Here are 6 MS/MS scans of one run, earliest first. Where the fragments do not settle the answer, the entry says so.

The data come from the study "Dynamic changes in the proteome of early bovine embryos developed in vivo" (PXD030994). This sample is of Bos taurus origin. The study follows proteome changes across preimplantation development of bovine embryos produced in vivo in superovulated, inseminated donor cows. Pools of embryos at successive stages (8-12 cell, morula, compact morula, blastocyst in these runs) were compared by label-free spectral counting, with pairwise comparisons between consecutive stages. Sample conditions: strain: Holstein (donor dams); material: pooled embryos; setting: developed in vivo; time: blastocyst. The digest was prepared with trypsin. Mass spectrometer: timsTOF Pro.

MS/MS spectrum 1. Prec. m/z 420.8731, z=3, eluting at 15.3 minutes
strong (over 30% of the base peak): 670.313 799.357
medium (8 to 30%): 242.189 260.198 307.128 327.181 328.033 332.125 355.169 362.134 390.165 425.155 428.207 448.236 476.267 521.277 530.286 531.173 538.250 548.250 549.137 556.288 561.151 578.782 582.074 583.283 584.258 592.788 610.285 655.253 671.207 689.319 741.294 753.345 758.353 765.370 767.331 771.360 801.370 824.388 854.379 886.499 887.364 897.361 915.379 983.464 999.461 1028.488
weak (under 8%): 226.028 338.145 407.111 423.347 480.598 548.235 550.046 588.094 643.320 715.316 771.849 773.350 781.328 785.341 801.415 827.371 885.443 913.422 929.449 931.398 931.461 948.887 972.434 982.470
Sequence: unknown
Observed mass: 1259.597 Da

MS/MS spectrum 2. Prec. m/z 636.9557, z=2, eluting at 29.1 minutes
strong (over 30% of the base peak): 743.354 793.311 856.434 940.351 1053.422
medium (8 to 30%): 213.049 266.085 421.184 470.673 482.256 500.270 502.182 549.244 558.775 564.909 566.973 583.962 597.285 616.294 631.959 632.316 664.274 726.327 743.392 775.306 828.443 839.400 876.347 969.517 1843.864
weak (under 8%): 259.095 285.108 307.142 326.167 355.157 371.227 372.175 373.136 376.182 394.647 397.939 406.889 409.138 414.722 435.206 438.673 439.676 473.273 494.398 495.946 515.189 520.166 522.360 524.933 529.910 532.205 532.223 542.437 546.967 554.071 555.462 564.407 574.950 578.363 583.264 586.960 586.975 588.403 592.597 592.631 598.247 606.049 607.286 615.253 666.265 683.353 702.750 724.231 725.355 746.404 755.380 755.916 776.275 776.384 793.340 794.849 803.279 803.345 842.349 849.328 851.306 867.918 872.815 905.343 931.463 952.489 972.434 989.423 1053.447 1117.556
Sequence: no reliable match
Observed mass: 1271.897 Da
A peptide near this m/z would explain some peaks: KLEEDQIIM(+15.99)EDQNC(+57.02)K/3 at m/z 636.96, with y2+ = 307.142, b3+ = 371.227, y3+ = 421.184, b4+ = 500.270, y4+ = 549.244, y5+ = 664.274, b6+ = 743.354, y6+ = 793.311, y7+ = 940.351

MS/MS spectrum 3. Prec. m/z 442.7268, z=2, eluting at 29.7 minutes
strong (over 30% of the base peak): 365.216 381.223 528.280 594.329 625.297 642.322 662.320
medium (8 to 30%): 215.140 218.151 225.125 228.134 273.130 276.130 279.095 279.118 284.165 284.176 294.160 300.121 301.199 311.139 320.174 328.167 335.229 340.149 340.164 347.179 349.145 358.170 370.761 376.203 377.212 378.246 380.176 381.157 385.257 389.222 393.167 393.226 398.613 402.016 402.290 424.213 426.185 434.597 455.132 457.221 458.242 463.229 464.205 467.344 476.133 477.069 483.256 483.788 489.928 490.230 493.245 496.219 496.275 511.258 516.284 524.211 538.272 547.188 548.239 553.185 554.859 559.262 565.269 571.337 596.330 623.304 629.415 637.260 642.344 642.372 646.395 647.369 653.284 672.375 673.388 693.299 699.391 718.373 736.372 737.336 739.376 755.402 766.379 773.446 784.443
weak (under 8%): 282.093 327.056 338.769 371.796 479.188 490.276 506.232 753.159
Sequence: ELNYFAK
Match confidence: highly likely
Modified residues: none; Formula: C42H61N9O12; Error: -5.6 ppm; Taxon: Bos taurus; Observed mass: 883.439 Da
Ions assigned: a2+ = 215.140, y2+ = 218.151, b2-H2O+ = 225.125, b3-NH3+ = 340.149, y3+ = 365.216, y4-NH3+ = 511.258, y4+ = 528.280, y5-NH3+ = 625.297, y5+ = 642.322, y6+ = 755.402

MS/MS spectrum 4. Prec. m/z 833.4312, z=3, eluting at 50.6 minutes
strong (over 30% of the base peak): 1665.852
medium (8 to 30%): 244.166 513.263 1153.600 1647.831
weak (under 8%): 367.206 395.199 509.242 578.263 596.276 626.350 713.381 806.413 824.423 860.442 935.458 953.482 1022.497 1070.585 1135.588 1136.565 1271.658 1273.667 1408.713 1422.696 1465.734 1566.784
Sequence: no reliable match
Observed mass: 2497.272 Da
A peptide near this m/z would explain some peaks: VTGHNSPLFSLPGDPK/2 at m/z 833.43, with y2+ = 244.166, y5+ = 513.263, b6+ = 596.276, y6+ = 626.350, y7+ = 713.381, b8+ = 806.413, b9+ = 953.482, y10+ = 1070.585, b11+ = 1153.600, y12+ = 1271.658, y13+ = 1408.713, b14+ = 1422.696, y14+ = 1465.734, y15+ = 1566.784

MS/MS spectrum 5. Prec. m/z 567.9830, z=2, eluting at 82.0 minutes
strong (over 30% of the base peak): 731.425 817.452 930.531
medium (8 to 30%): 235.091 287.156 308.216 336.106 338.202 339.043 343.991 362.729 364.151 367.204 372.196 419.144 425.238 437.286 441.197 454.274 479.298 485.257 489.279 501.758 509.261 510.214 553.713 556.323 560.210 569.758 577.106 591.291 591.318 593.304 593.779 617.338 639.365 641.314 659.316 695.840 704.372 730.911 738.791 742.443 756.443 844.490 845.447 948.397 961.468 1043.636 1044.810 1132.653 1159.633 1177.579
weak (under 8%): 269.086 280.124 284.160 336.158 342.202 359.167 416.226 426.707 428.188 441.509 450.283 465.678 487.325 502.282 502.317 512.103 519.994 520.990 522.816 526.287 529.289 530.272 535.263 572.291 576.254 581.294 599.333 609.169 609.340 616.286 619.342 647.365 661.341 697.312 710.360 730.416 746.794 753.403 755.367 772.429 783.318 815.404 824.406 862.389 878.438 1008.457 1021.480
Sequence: no confident match
Observed mass: 1133.951 Da

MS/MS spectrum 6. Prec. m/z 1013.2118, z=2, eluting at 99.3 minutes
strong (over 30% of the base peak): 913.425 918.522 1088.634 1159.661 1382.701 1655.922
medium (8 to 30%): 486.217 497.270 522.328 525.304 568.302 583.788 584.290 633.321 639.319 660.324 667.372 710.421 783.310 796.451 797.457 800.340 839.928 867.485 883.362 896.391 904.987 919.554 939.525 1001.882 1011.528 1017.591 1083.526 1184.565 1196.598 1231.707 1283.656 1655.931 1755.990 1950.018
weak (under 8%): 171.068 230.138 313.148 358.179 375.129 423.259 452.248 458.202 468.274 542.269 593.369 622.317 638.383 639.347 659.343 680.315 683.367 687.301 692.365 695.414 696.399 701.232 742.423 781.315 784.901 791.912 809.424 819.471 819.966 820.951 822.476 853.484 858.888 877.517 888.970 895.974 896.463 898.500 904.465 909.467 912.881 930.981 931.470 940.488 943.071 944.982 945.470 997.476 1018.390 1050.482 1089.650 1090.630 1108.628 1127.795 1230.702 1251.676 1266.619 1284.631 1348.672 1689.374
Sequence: no peptide assigned
Observed mass: 2024.409 Da